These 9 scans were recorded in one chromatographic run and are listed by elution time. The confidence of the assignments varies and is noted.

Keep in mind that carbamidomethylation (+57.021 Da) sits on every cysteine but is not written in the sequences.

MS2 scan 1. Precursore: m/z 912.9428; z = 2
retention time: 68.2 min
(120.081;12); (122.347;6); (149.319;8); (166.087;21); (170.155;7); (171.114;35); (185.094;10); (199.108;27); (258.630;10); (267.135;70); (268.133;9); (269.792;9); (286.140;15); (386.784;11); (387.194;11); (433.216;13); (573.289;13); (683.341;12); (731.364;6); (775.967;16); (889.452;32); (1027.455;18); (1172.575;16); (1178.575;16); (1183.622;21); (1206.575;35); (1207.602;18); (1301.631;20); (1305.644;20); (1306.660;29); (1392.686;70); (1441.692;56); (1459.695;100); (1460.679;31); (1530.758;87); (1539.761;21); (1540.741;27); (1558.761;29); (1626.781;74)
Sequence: TPSFSVNRPGEETGVTF, probability 0.99
Precursor mass error: +1.1 ppm; Intensity explained: 77%; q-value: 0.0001; Protein match: Alkyl hydroperoxide reductase subunit F (ahpF, P66012); Termini: one end was not made by the enzyme
Assignments: 120.081 immonium F | 166.087 y1 | 171.114 a2 | 185.094 int PS | 199.108 b2 | 267.135 y2 | 268.133 b3-H2O | 286.140 b3 | 433.216 b4 | 889.452 b8 | 1172.575 b11 | 1206.575 y11 | 1301.631 b12 | 1305.644 y12 | 1392.686 y13 | 1441.692 b14-H2O | 1459.695 b14 | 1530.758 a15 | 1539.761 y14 | 1540.741 b15-H2O | 1558.761 b15 | 1626.781 y15

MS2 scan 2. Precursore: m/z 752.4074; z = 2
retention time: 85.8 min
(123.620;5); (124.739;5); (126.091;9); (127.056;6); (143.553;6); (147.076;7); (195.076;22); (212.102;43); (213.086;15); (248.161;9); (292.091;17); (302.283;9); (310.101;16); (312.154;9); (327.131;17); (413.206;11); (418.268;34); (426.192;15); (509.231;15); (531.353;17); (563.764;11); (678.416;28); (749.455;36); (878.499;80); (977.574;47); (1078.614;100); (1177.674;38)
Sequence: NPDVTVEAFLK[Acetyl]TK, probability 0.90
Precursor mass error: +1.5 ppm; Intensity explained: 89%; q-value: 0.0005; Protein match: Elongation factor Ts (tsf, P64054)
Assignments: 126.091 immonium K(ac)-NH3 | 195.076 b2-NH3 | 212.102 b2 | 213.086 int PD | 248.161 y2 | 310.101 b3-NH3 | 312.154 int PDV | 327.131 b3 | 413.206 int PDVT | 418.268 y3 | 426.192 b4 | 509.231 b5-H2O | 531.353 y4 | 678.416 y5 | 749.455 y6 | 878.499 y7 | 977.574 y8 | 1078.614 y9 | 1177.674 y10

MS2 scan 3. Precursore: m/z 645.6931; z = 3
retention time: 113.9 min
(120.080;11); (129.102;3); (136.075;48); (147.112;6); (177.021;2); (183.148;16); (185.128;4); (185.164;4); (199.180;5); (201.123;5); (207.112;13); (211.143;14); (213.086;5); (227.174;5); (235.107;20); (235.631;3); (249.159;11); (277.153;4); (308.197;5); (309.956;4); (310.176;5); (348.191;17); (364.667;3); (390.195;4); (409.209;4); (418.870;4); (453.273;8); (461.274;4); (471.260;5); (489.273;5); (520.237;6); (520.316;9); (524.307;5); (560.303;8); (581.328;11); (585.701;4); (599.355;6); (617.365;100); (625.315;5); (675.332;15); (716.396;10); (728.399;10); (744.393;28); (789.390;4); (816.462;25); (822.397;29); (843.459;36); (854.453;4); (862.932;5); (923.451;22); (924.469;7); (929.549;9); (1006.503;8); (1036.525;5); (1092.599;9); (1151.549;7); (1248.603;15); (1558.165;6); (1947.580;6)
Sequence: PLIEAGYVYIAQPPLYK, probability 0.99
Precursor mass error: +1.1 ppm; Intensity explained: 62%; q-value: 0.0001
Assignments: 129.102 y1-H2O | 136.075 immonium Y | 147.112 y1 | 183.148 a2 | 185.128 int IA | 199.180 int LI-CO | 211.143 b2 | 227.174 int LI | 249.159 int YI-CO | 277.153 int YI | 308.197 int PPL | 310.176 y2 | 348.191 int YIA | 453.273 b4 | 471.260 int PPLY | 520.316 y4 | 524.307 b5 | 581.328 b6 | 617.365 y5 | 716.396 a7 | 728.399 y6-NH3 | 744.393 b7 | 816.462 y7 | 843.459 b8 | 854.453 y15-NH3^2 | 929.549 y8 | 1092.599 y9

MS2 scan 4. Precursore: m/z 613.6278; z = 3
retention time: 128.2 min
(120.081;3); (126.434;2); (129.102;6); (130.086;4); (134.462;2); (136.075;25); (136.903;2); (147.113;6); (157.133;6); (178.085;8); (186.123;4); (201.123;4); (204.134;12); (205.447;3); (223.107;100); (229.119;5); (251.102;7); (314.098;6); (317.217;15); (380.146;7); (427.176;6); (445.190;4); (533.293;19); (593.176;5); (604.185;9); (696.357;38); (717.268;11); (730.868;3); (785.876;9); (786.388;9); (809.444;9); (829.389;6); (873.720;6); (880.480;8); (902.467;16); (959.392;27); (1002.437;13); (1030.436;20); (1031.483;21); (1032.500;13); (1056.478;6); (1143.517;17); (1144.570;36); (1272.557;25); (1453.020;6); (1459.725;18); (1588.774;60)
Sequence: SYESDILEALYTDLGK + a sodium ion in place of a proton (+21.982 Da) (site open), probability 0.90
Assignments: 129.102 y1-H2O | 130.086 y1-NH3 | 136.075 immonium Y | 147.113 y1 | 186.123 y2-H2O | 201.123 int DI-CO | 204.134 y2 | 223.107 a2 | 229.119 int DI | 251.102 b2 | 317.217 y3 | 380.146 b3 | 445.190 int ESDI | 533.293 y5 | 696.357 y6 | 785.876 y14-H2O^2 | 786.388 y14-NH3^2 | 809.444 y7 | 880.480 y8 | 959.392 b8 | 1002.437 a9 | 1030.436 b9 | 1143.517 b10 | 1144.570 y10 | 1459.725 y13 | 1588.774 y14

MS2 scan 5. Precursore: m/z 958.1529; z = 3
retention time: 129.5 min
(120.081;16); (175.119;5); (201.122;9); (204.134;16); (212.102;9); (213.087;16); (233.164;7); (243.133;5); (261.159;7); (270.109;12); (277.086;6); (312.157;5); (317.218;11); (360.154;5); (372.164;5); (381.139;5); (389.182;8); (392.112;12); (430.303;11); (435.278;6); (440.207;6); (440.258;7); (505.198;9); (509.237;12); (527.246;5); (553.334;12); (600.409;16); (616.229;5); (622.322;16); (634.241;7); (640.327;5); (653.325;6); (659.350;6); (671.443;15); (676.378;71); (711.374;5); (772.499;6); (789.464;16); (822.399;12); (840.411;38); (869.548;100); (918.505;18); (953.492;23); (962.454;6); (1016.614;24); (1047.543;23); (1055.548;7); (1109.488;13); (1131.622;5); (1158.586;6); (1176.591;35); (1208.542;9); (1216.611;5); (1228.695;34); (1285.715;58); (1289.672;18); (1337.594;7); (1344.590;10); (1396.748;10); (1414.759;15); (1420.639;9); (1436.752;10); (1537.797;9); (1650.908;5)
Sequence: NPDISIAELM[Oxidation]EDIEGPDFPTAGLILGK at M+1, probability 0.99
Intensity explained: 63%; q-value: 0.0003
Assignments: 120.081 immonium F | 201.122 int IS | 204.134 y2 | 212.102 b2 | 213.087 int PD | 243.133 int EL | 270.109 int GPD | 277.086 int M[Oxidation]E | 317.218 y3 | 360.154 int PDF | 392.112 int M[Oxidation]ED | 430.303 y4 | 435.278 y9^2 | 440.207 b4 | 505.198 int LM[Oxidation]ED | 509.237 b5-H2O | 527.246 b5 | 553.334 int PTAGLI | 600.409 y6 | 622.322 b6-H2O | 640.327 b6 | 671.443 y7 | 711.374 b7 | 772.499 y8 | 822.399 b8-H2O | 840.411 b8 | 869.548 y9 | 953.492 b9 | 1016.614 y10 | 1216.611 y23^2 | 1228.695 y12 | 1285.715 y13 | 1344.590 b12 | 1396.748 y14-H2O | 1414.759 y14

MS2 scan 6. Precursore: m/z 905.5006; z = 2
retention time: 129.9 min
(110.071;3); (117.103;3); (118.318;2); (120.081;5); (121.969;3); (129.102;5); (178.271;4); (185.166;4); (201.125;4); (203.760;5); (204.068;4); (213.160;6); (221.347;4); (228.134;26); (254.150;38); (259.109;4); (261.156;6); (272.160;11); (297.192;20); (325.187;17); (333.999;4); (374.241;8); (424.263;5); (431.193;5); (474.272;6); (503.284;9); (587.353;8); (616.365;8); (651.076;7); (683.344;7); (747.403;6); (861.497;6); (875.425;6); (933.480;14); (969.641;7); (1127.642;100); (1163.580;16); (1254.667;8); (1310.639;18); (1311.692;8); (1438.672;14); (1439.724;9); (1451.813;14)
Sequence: VQMPGGIPVATTAIGAAGAK, probability 0.80
Assignments: 129.102 y1-H2O | 201.125 y2-NH3 | 228.134 b2 | 254.150 int VAT-H2O | 272.160 int VAT | 325.187 int PGGI | 474.272 y6 | 587.353 y7 | 683.344 b7 | 933.480 b10-NH3 | 1127.642 y13 | 1451.813 y17

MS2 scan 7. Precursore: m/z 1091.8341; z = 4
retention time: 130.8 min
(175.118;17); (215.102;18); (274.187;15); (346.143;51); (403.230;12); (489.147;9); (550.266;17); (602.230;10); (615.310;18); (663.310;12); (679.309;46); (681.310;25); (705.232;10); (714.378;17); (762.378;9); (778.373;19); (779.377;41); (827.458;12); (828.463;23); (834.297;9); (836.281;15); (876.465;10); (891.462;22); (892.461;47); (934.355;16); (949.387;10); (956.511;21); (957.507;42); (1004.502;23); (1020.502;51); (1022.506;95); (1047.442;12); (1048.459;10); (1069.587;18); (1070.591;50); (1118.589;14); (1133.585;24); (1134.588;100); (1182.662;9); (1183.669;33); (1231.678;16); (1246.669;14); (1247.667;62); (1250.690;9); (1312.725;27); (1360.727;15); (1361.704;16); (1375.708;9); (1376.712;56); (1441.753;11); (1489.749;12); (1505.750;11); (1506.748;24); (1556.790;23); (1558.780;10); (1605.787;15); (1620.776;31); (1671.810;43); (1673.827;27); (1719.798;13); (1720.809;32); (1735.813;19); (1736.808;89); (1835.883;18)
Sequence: EHILLSRNVGVPALVVFLNKVDMVDDEELLELVEMEVR at M+2, probability 0.55
Assignments: 175.118 y1 | 274.187 y2 | 403.230 y3 | 663.310 y5 | 762.378 y6 | 1004.502 y8

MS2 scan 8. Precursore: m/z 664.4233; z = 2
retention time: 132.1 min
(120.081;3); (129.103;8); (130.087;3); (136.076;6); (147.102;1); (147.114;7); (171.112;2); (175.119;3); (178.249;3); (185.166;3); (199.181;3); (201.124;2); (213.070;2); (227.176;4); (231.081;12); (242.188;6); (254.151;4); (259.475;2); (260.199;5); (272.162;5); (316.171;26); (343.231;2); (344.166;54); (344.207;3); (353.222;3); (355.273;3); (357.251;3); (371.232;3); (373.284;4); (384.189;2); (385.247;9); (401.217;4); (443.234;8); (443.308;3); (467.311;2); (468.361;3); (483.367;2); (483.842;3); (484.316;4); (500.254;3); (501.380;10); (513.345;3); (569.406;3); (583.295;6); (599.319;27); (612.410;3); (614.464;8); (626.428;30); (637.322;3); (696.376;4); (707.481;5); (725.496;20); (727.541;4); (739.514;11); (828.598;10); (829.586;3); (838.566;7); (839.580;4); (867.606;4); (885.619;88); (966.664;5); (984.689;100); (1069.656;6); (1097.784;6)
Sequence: [Formyl]-MAIVGTIIKIIK, probability 0.90
Precursor mass error: +0.9 ppm; Intensity explained: 68%; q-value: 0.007; Protein match: Phenol-soluble modulin alpha 4 peptide (psmA4, P0C823)
Assignments: 129.103 y1-H2O | 130.087 y1-NH3 | 147.114 y1 | 199.181 int II-CO | 213.070 b2-H2O | 227.176 int II | 231.081 b2 | 242.188 y2-H2O | 254.151 int GTI-H2O | 260.199 y2 | 272.162 int GTI | 316.171 a3 | 344.166 b3 | 355.273 y3-H2O | 371.232 int IVGT | 373.284 y3 | 385.247 int GTII | 443.234 b4 | 468.361 int IIKI | 483.367 y4-H2O | 483.842 y9-H2O^2 | 500.254 b5 | 501.380 y4 | 583.295 b6-H2O | 614.464 y5 | 696.376 b7-H2O | 828.598 y7 | 867.606 y8-H2O | 885.619 y8 | 984.689 y9

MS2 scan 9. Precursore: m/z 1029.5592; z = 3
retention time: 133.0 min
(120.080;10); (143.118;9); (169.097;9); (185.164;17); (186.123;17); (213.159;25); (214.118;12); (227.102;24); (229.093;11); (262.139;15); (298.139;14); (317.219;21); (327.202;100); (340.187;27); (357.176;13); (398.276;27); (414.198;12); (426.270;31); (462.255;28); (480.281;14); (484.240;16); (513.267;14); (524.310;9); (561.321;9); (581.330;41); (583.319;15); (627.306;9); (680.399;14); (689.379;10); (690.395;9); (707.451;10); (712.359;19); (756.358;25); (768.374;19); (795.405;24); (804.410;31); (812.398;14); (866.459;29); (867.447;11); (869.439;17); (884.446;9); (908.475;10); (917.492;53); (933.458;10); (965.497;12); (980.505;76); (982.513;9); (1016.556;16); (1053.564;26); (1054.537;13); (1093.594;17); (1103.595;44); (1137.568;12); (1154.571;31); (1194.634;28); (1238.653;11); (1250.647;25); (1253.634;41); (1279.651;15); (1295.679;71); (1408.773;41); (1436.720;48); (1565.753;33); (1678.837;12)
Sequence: LVNVPALSDVETINNVLTTLNADVTYK[Acetyl]K, probability 0.85
Precursor mass error: +0.3 ppm; Intensity explained: 42%; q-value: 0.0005; Protein match: UDP-N-acetylglucosamine 1-carboxyvinyltransferase 1 (murA1, Q931H5)
Assignments: 143.118 immonium K(ac) | 185.164 a2 | 213.159 b2 | 317.219 y2 | 327.202 b3 | 398.276 a4 | 414.198 int LNAD | 426.270 b4 | 480.281 y3 | 484.240 int PALSD | 581.330 y4 | 680.399 y5 | 707.451 b7 | 866.459 y7 | 980.505 y8 | 1093.594 y9 | 1194.634 y10 | 1238.653 b12 | 1295.679 y11 | 1408.773 y12

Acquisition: Material from Staphylococcus aureus was analysed. The study asks how Staphylococcus aureus maintains population fitness in stationary phase after growth with excess glucose, proposing that acetate-induced protein damage triggers ClpXP-dependent cell death by degrading antioxidant capacity. Proteomes of a clpP mutant and wild type were compared in stationary phase, with three biological replicates per group. Proteins were digested with trypsin. Mass spectrometer: Orbitrap Fusion Lumos.